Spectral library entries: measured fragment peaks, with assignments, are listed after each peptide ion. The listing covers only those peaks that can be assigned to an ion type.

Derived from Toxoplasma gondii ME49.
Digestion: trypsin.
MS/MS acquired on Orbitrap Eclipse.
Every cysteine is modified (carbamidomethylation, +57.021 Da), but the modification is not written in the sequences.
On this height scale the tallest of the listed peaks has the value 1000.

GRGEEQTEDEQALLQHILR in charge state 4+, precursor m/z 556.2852
1091.67   157 "y(9)" | 1002.43   143 "b(9)" | 963.62   526 "y(8)" | 892.58   700 "y(7)" | 783.42   194 "y(13) 2+"
779.49   1000 "y(6)" | 740.33   217 "b(7)-H2O" | 733.40   155 "y(12) 2+ M+1" | 732.90   139 "y(12) 2+" | 668.37   527 "y(11) 2+"
666.41   890 "y(5)" | 657.30   679 "b(6)" | 610.87   163 "y(10) 2+" | 538.35   854 "y(4)" | 537.83   485 "y(9)-NH3 2+"
529.24   745 "b(5)" | 501.24   233 "a(5)" | 482.31   378 "y(8) 2+" | 446.79   198 "y(7) 2+" | 444.17   268 "internal GEEQ"
401.29   331 "y(3)" | 400.20   375 "b(4)" | 373.14   168 "internal DEQ" | 325.20   141 "y(5)-NH3 2+" | 288.20   237 "y(2)"
269.68   138 "y(4) 2+" | 245.08   265 "internal ED" | 231.10   145 "internal TE" | 217.08   204 "internal ED-CO" | 175.12   310 "y(1)"
Match confidence: firm, 99%

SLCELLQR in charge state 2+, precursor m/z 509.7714
818.42   1000 "y(6)" | 801.39   45 "y(6)-NH3" | 658.39   400 "y(5)" | 640.38   27 "y(5)-H2O" | 529.35   249 "y(4)"
512.32   30 "y(4)-NH3" | 416.26   150 "y(3)" | 409.71   101 "y(6) 2+" | 400.71   37 "y(6)-H2O 2+" | 303.18   83 "y(2)"
201.12   132 "b(2)" | 175.12   128 "y(1)" | 173.13   720 "a(2)" | 133.04   191 "C(cam) immonium" | 101.07   90 "Q immonium"
86.10   367 "L/I immonium" | 84.04   80 "E-H2O immonium"
Match confidence: firm, 99%

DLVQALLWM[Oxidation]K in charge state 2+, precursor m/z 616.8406
905.49   358 "y(7)" | 888.46   353 "y(7)-NH3" | 841.49   196 "y(7)-CH4SO" | 777.44   474 "y(6)" | 713.43   226 "y(6)-CH4SO"
706.40   277 "y(5)" | 593.31   415 "y(4)" | 480.23   407 "y(3)" | 294.15   184 "y(2)" | 229.12   1000 "b(2)"
201.12   970 "a(2)" | 159.09   390 "W immonium" | 129.10   149 "y(1)-H2O" | 86.10   518 "L/I immonium"
Match confidence: firm, 99%